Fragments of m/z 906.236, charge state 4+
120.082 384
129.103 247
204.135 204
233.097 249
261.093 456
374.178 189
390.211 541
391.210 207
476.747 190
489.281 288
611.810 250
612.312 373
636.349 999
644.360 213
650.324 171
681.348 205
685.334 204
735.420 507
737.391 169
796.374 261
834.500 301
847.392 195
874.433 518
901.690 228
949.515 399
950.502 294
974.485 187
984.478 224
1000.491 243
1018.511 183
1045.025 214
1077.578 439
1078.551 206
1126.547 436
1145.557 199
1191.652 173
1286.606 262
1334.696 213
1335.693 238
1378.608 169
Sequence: EMLPVYNKPVVQYVVEEAQASGLQDVVFVTNR, probability 90%
PTMs: none | Elemental formula: C163H257N41O50S | Bond coverage: 12 of 31 | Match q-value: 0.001 | Observed mass: 3620.915 Da | Order taken from the database: E1-M2, P4-N7, K8-A18, Q19-A20, S21-L23, T30-R32
Annotated peaks: [(636.349, "y5"), (390.211, "y3"), (735.420, "y6"), (261.093, "b2"), (1077.578, "y9"), (949.515, "y8"), (120.082, "F immonium"), (834.500, "y7"), (489.281, "y4"), (233.097, "a2"), (1335.693, "y12 isotope"), (1045.025, "b18++"), (1334.696, "y12"), (847.392, "b7"), (374.178, "b3")]

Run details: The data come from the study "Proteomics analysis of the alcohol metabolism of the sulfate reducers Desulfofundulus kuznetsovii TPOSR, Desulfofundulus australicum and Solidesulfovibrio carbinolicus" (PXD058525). Sample details: material: cells; genotype: wild type; treatment: electron donor: ethanol; dose: 20 mM; medium: sulfate basal medium with cobalt and vitamin B12; time: mid-exponential phase. Proteolytic enzyme: trypsin. Run on Orbitrap Exploris 480, fragmented with HCD.